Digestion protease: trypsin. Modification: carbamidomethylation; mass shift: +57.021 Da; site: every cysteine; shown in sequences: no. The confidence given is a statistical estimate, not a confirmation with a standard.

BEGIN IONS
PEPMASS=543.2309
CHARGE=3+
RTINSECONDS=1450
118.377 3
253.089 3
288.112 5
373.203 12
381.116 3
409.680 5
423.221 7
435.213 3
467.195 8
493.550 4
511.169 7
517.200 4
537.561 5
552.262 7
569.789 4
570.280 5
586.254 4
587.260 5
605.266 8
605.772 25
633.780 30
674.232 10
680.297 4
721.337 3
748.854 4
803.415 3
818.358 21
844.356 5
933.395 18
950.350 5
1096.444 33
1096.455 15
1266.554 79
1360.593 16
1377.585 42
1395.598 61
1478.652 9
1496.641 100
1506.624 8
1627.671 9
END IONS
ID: MTEGIYDHEEFEK
Posterior probability: 99%
Runners-up: none in contention
Molecular formula: C71H102N16O26S
Theoretical neutral mass: 1626.6872 Da
Error: -10.0 ppm
Matched intensity: 71%
Backbone bonds with an ion: 9 of 12
Measured neutral mass: 1626.671 Da
Residues the ladder does not order: H8-E9, F11-K13
Explained peaks: 423.221 -> y3 +FEK, 552.262 -> y4 +E, 818.358 -> y6 +HE, 409.680 -> y6++, 933.395 -> y7 +D, 467.195 -> y7++, 1096.455 -> y8 +Y, 605.266 -> y9++ +I, 1266.554 -> y10 +G, 633.780 -> y10++, 1395.598 -> y11 +E, 1496.641 -> y12 +T, 1377.585 -> y11-H2O, 1478.652 -> y12-H2O, 537.561 -> p-NH3+++, 1627.671 -> p, 253.089 -> DH internal